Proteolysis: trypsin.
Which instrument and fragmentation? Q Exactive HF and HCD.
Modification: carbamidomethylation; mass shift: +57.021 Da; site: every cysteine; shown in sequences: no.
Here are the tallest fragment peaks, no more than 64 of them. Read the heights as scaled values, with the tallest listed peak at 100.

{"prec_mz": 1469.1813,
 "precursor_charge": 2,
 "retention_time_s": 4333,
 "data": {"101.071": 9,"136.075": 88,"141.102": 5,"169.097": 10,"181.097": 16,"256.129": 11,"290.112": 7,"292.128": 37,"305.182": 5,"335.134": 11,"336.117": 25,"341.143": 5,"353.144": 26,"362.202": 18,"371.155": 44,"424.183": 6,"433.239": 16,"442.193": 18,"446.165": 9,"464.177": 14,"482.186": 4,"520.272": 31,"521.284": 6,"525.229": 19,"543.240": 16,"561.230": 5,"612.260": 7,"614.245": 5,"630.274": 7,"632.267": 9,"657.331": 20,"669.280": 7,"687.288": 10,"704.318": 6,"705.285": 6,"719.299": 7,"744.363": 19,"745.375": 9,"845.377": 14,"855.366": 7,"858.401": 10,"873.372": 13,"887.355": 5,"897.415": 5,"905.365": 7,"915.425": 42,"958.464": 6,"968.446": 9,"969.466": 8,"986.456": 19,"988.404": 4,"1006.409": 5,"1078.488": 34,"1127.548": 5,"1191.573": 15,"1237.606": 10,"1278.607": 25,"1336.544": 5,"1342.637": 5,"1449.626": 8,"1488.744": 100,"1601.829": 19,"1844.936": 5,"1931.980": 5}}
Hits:
1) GDYQPASDATSGWLPLSLYGNSHSAGSAK | 0.99
Elemental formula: C128H189N35O45 | Calculated monoisotopic mass: 2936.3577 Da | Mass error: -3.3 ppm
What each peak is:
ion	m/z
immonium Q	101.071
immonium Y	136.075
PA-CO internal	141.102
PA internal	169.097
PAS internal	256.129
YQ internal	292.128
y3	305.182
YGN internal	335.134
b3	336.117
y4	362.202
PASD internal	371.155
y5	433.239
PASDA internal	442.193
b4-H2O	446.165
b4	464.177
y6	520.272
PASDAT internal	543.240
b5	561.230
b6	632.267
y7	657.331
b7	719.299
y8	744.363
y9	858.401
b9-H2O	887.355
y10-H2O	897.415
b9	905.365
y10	915.425
b10-H2O	988.404
b10	1006.409
y11	1078.488
y12	1191.573
y25²⁺	1237.606
y13	1278.607
b13	1336.544
b14	1449.626
y15	1488.744
y16	1601.829
y18	1844.936